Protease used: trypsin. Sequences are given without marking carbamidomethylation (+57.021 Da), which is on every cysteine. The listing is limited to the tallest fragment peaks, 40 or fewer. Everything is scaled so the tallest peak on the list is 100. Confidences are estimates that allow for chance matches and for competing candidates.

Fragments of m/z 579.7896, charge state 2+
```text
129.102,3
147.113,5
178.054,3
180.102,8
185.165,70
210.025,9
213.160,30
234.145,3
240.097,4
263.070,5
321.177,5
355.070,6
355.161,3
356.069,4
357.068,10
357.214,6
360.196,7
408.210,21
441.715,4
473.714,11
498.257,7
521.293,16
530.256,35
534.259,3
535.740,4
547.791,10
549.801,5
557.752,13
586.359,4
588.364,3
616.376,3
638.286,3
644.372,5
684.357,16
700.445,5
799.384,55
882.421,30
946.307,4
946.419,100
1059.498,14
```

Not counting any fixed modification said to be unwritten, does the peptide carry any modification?
Yes, the peptide has oxidation on M3.

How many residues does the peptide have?
Length: 10 residues.

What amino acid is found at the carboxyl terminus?
Lysine [K].

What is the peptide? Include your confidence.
{"VLM[Oxidation]DYISSSK": "99%"}

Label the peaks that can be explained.
  129.102 y1-H2O
  147.113 y1
  185.165 a2
  213.160 b2
  234.145 y2
  263.070 internal M[Oxidation]D
  321.177 y3
  360.196 b3
  408.210 y4
  441.715 y8-CH4SO^2
  473.714 y8^2
  498.257 y9-CH4SO^2
  521.293 y5
  530.256 y9^2
  547.791 precursor-CH4SO^2
  638.286 b5
  684.357 y6
  799.384 y7
  882.421 y8-CH4SO
  946.419 y8
  1059.498 y9

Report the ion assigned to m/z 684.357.
At m/z 684.357 the ion is y6, which denotes the last 6 residues (YISSSK), charge 1+.

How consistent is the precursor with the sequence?
Calculated m/z: 579.7892; error: +0.7 ppm.

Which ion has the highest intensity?
Peak at m/z 946.419, assigned y8: the last 8 residues (MDYISSSK), charge 1+.